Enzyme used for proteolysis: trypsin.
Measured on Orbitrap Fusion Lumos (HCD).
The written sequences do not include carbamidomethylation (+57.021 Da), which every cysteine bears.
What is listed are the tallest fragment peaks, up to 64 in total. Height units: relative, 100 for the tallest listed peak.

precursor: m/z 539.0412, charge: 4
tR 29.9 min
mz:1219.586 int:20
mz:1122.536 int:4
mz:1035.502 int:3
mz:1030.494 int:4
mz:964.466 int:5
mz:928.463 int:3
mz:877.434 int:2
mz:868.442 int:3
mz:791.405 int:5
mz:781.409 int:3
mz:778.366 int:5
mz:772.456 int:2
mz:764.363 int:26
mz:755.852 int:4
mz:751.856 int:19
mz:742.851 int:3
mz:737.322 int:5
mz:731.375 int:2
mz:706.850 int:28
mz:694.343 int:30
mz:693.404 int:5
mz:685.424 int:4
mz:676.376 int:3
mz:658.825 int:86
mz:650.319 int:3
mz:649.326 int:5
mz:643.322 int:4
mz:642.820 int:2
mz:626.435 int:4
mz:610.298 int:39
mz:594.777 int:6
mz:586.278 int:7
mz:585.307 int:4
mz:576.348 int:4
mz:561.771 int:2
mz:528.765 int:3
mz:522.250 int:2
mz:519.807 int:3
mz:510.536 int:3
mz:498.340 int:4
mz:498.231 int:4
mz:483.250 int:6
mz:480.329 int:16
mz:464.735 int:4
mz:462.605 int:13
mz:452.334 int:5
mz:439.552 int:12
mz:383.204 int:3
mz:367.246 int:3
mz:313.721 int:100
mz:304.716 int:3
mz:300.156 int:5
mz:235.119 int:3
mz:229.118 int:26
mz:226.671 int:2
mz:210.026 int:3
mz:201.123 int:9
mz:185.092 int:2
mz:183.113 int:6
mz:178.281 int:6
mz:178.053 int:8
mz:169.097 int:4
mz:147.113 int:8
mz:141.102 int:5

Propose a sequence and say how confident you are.
DPERPPVHDQLQDPRLLK, probability 99%

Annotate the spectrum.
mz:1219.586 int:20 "none"
mz:1122.536 int:4 "none"
mz:1035.502 int:3 "none"
mz:1030.494 int:4 "none"
mz:964.466 int:5 "none"
mz:928.463 int:3 "b8"
mz:877.434 int:2 "none"
mz:868.442 int:3 "none"
mz:791.405 int:5 "b7"
mz:781.409 int:3 "none"
mz:778.366 int:5 "none"
mz:772.456 int:2 "none"
mz:764.363 int:26 "b13^2+"
mz:755.852 int:4 "b13-NH3^2+"
mz:751.856 int:19 "none"
mz:742.851 int:3 "none"
mz:737.322 int:5 "none"
mz:731.375 int:2 "none"
mz:706.850 int:28 "b12^2+"
mz:694.343 int:30 "none"
mz:693.404 int:5 "none"
mz:685.424 int:4 "none"
mz:676.376 int:3 "int(PERPPV)"
mz:658.825 int:86 "none"
mz:650.319 int:3 "none"
mz:649.326 int:5 "none"
mz:643.322 int:4 "none"
mz:642.820 int:2 "b11^2+"
mz:626.435 int:4 "y5"
mz:610.298 int:39 "none"
mz:594.777 int:6 "none"
mz:586.278 int:7 "b10^2+"
mz:585.307 int:4 "none"
mz:576.348 int:4 "none"
mz:561.771 int:2 "none"
mz:528.765 int:3 "none"
mz:522.250 int:2 "b9^2+"
mz:519.807 int:3 "none"
mz:510.536 int:3 "none"
mz:498.340 int:4 "none"
mz:498.231 int:4 "b4"
mz:483.250 int:6 "none"
mz:480.329 int:16 "int(PRLL)"
mz:464.735 int:4 "b8^2+"
mz:462.605 int:13 "none"
mz:452.334 int:5 "none"
mz:439.552 int:12 "none"
mz:383.204 int:3 "int(PER)"
mz:367.246 int:3 "int(PRL)"
mz:313.721 int:100 "y5^2+"
mz:304.716 int:3 "none"
mz:300.156 int:5 "none"
mz:235.119 int:3 "none"
mz:229.118 int:26 "none"
mz:226.671 int:2 "none"
mz:210.026 int:3 "none"
mz:201.123 int:9 "none"
mz:185.092 int:2 "a2"
mz:183.113 int:6 "none"
mz:178.281 int:6 "none"
mz:178.053 int:8 "none"
mz:169.097 int:4 "none"
mz:147.113 int:8 "y1"
mz:141.102 int:5 "none"
Apparently also in the isolation window: IDAPPSASVEWCRK [z=3] - b2 229.118, b3 300.156, y4 649.326, y5 778.366, y6 877.434, y7 964.466, y8 1035.502, y9 1122.536, y10 1219.586